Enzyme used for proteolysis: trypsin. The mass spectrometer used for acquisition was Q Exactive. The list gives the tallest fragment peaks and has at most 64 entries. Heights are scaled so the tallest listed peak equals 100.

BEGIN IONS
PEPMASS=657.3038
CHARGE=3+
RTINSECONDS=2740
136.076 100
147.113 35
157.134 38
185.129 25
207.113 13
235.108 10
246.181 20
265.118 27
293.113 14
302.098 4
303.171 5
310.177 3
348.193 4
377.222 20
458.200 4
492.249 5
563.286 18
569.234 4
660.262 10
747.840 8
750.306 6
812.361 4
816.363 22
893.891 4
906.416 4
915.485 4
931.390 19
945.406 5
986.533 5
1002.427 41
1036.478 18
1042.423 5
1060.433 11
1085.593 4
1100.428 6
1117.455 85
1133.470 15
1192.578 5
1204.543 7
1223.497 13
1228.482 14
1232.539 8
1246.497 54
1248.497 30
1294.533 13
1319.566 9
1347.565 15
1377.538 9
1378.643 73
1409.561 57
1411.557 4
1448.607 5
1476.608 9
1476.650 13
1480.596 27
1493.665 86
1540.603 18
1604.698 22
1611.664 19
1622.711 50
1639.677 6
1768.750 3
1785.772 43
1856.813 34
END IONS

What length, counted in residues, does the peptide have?
Residue count: 17.

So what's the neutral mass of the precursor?
(m/z − 1.00728) × 3 = 1968.890 Da.

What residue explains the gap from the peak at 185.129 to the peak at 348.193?
The residue matching the gap of 163.064 is tyrosine (Y), residue mass 163.063.

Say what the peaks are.
- immonium Y, 136.076
- y1, 147.113
- a2, 157.134
- b2, 185.129
- internal AY-CO, 207.113
- internal AY, 235.108
- y2, 246.181
- internal YE-CO, 265.118
- internal YE, 293.113
- internal EN[+0.9840]G, 302.098
- b3, 348.193
- y3, 377.222
- internal N[+0.9840]GER, 458.200
- y4, 492.249
- y5, 563.286
- internal PFNDAD, 660.262
- y9, 1036.478
- y10, 1192.578
- y12, 1378.643
- y13-NH3, 1476.650
- y13, 1493.665
- y14-H2O, 1604.698
- y14, 1622.711
- y15-NH3, 1768.750
- y15, 1785.772
- y16, 1856.813

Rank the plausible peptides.
LAYEN[+0.9840]GERPFNDADMVK [almost certain, 98%]